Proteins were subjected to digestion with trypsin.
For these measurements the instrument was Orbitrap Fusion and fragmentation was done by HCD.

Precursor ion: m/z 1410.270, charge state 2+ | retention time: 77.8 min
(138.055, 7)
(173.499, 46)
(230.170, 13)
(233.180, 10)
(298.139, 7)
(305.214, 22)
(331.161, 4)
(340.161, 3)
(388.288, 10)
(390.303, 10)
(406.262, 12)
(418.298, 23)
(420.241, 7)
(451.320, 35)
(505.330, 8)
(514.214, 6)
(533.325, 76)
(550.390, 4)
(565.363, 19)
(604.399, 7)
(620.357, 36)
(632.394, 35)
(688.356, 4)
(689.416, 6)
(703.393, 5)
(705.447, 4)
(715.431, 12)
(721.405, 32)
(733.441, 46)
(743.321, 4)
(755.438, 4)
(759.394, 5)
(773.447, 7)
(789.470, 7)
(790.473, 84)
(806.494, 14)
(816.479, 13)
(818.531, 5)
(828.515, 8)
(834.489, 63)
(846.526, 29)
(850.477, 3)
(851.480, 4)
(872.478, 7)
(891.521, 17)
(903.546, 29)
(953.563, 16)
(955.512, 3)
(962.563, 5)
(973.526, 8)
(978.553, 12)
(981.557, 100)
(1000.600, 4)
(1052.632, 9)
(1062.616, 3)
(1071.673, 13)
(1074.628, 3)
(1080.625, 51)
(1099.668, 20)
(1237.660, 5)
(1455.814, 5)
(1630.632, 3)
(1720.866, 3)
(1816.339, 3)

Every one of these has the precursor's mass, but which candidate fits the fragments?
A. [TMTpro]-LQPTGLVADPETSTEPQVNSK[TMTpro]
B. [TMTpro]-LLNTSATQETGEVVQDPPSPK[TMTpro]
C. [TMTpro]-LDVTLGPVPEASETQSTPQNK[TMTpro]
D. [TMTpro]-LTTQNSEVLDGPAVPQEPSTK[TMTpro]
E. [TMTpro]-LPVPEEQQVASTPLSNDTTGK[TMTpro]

The answer is C.

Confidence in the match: 99%
Annotated peaks: int(PEA) at 298.139, whole tag at 305.214, int(PQN) at 340.161, a1 at 390.303, b1 at 418.298, y1 at 451.320, a2 at 505.330, int(PEASE) at 514.214, b2 at 533.325, y2 at 565.363, a3 at 604.399, b3 at 632.394, a4 at 705.447, b4-H2O at 715.431, b4 at 733.441, y4-NH3 at 773.447, y4 at 790.473, a5 at 818.531, b5-H2O at 828.515, b5 at 846.526, y5 at 891.521, b6 at 903.546, y6 at 978.553, b7 at 1000.600, a8 at 1071.673, b8 at 1099.668, y13 at 1720.866